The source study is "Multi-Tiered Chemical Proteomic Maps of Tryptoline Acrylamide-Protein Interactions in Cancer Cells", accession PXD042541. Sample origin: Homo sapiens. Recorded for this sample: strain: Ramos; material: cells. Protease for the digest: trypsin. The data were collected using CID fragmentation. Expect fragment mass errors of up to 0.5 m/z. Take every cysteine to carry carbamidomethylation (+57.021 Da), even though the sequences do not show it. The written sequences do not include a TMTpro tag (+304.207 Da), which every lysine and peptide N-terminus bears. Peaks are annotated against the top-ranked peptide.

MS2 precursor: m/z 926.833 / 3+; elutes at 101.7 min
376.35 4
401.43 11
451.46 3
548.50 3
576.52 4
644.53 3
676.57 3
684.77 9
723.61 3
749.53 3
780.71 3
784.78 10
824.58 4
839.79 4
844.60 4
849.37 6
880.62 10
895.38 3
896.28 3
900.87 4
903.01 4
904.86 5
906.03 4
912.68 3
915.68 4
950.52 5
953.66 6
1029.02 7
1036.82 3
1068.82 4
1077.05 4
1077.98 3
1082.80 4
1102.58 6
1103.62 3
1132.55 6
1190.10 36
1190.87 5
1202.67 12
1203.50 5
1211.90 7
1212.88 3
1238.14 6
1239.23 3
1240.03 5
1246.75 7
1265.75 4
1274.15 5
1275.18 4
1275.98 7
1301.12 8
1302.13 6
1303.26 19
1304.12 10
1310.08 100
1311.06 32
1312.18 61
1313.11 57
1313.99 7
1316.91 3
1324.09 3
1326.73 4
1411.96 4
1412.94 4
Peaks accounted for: 376.35 [b1]; 401.43 [y3]; 548.50 [a3]; 576.52 [b3]; 644.53 [y5]; 684.77 [y8++]; 723.61 [b4]; 784.78 [y10++]; 824.58 [b5]; 953.66 [b6]; 1082.80 [b7]; 1190.10 [b15++]; 1211.90 [b8]; 1212.88 [b8 isotope]; 1240.03 [y7]; 1411.96 [b10]; 1412.94 [b10 isotope]
Interpretation: ASLFTEEEAEQYKQDLIR
Match confidence: firm
Molecular formula: C111[13C]14H198N26[15N]4O40; Calculated mass: 2777.4733 Da; Share of listed intensity explained: 20%; Protein match: Zinc finger BED domain-containing protein 4 (ZBED4, O75132); Protein positions: 1014-1031; Taxon: Homo sapiens; Residues whose order the peaks leave open: S2-L3, A9-E10, Y12-K13, Q14-D15, L16-R18